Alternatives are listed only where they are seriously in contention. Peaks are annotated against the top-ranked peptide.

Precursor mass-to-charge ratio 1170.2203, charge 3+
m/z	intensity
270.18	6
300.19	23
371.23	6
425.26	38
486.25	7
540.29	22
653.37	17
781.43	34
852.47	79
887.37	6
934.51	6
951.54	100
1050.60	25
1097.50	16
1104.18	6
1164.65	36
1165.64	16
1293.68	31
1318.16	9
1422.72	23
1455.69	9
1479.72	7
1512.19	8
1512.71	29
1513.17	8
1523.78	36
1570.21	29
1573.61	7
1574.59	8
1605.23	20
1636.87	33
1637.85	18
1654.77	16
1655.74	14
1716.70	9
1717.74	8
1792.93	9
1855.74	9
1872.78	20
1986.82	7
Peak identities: 425.26 [y3 +HLR] | 540.29 [y4 +D] | 653.37 [y5 +L] | 781.43 [y6 +Q] | 852.47 [y7 +A] | 951.54 [y8 +V] | 1050.60 [y9 +V] | 1164.65 [y10 +N] | 1293.68 [y11 +E] | 1422.72 [y12 +E] | 1523.78 [y13 +T] | 1636.87 [y14 +L] | 1792.93 [y16 +GV] | 1512.19 [y27++] | 1605.23 [y29++ +AD] | 1654.77 [y30++ +V] | 300.19 [b3 +TVV] | 371.23 [b4 +A] | 486.25 [b5 +D] | 1716.70 [b16] | 887.37 [b17++ +G] | 1872.78 [b18 +V] | 934.51 [y8-NH3] | 1855.74 [b18-NH3]
Match: TVVADNC[Carbamidomethyl]DC[Carbamidomethyl]GASHDTLGVLTEENVVAQLDHLR (prob. 99%)
Chemical formula: C144H234N44O54S2 | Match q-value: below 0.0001 | Observed mass: 3507.639 Da | Order not shown by the fragments: T1-V2, N6-L16, H30-R32

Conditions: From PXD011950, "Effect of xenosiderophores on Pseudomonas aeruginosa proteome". Origin (species): Pseudomonas aeruginosa PAO1. Conditions of this sample: strain: PAO1; material: cell lysate; medium: iron-starvation medium. Protease used: trypsin. The mass spectrometer used for acquisition was Q Exactive.